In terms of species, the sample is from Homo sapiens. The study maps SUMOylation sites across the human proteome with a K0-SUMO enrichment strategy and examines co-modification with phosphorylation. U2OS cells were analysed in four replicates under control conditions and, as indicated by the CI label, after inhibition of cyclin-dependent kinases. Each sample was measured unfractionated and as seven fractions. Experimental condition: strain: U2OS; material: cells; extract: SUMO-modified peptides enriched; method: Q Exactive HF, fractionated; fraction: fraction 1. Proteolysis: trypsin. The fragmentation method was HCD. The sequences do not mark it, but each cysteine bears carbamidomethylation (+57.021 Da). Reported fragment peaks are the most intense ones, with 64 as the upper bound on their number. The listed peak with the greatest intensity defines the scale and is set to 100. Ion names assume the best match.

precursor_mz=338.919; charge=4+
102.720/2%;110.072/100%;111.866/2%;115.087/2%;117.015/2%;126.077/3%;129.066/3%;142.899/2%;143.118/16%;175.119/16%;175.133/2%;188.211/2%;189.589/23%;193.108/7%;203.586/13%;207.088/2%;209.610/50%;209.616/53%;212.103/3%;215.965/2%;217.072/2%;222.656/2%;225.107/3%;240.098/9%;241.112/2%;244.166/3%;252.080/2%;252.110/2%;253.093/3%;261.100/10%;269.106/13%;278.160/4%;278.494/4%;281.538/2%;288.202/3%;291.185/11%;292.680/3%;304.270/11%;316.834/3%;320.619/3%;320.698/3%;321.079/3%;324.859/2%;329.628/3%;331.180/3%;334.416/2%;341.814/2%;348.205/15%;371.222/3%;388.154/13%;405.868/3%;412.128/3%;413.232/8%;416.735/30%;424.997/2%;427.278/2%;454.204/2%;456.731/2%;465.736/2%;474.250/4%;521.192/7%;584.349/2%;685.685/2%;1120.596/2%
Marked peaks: y1 +R (175.119), y2 +L (288.202), y3++ +R (222.656), y4++ +H (291.185), y5++ +N (348.205), y6++ +H (416.735), y6+++ (278.160), y7++ +D (474.250), y9+++ +MH (405.868), b2 +HM (269.106), b3++ +H (203.586), b4 +D (521.192), b4++ (261.100), b5++ +H (329.628), y3-NH3 (427.278), y7-NH3++ (465.736), b3-H2O (388.154), a2 (241.112), prec-H2O++++ (334.416), int. HN (252.110), int. HD (253.093), H immonium (110.072), y6+++ isotope (278.494)
Candidate sequences:
1. HMHDHNHRLR [firm, 99%]
Mods: none
Elemental formula: C55H85N25O14S
Theoretical neutral mass: 1351.6429 Da
Bond coverage: 9 of 9
Protein: Zinc transporter ZIP10 (SLC39A10, Q9ULF5)
Organism: Homo sapiens
Precursor neutral mass: 1351.647 Da
Order not shown by the fragments: none